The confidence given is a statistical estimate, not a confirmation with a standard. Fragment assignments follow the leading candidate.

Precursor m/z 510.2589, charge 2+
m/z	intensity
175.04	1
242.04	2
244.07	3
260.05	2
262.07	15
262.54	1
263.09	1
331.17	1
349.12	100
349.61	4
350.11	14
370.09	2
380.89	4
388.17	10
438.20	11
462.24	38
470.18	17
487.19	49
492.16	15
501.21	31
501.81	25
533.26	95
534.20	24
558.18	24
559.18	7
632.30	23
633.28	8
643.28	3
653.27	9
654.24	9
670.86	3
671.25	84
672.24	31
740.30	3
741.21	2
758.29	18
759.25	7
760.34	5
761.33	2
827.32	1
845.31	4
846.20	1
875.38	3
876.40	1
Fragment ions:
175.04: y1
262.07: y2
349.12: y3
462.24: y4
533.26: y5
632.30: y6
380.89: y7(2+)
875.38: y8
438.20: y8(2+)
260.05: b3
388.17: b4
487.19: b5
558.18: b6
671.25: b7
758.29: b8
845.31: b9
244.07: y2-H2O
242.04: b3-H2O
370.09: b4-H2O
470.18: b5-NH3
653.27: b7-H2O
740.30: b8-H2O
827.32: b9-H2O
643.28: a7
501.21: precursor-H2O(2+)
534.20: y5 iso1
559.18: b6 iso1
633.28: y6 iso1
672.24: b7 iso1
759.25: b8 iso1
846.20: b9 iso1
876.40: y8 iso1
Interpretation: GSDQVAISSR [99%]
Mods: none
Share of listed intensity explained: 89%
Bond coverage: 8 of 9
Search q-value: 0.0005
Protein: General transcription and DNA repair factor IIH helicase subunit XPD/RAD3 (RAD3, P06839)
Organism: Saccharomyces cerevisiae
Order not shown by the fragments: G1-S2

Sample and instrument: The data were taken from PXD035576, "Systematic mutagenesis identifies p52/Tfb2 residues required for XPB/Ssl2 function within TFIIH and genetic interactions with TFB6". The biological material was derived from Saccharomyces cerevisiae. Sample conditions: material: Rad3-protein A immunoprecipitate (TFIIH) from whole-cell extract; medium: CSM minus leucine; extract: IgG pull-down, TEV elution, trypsin digest. Digested with trypsin. Recorded on Orbitrap Eclipse. Fragments were measured at unit resolution, so match them within 0.5 m/z.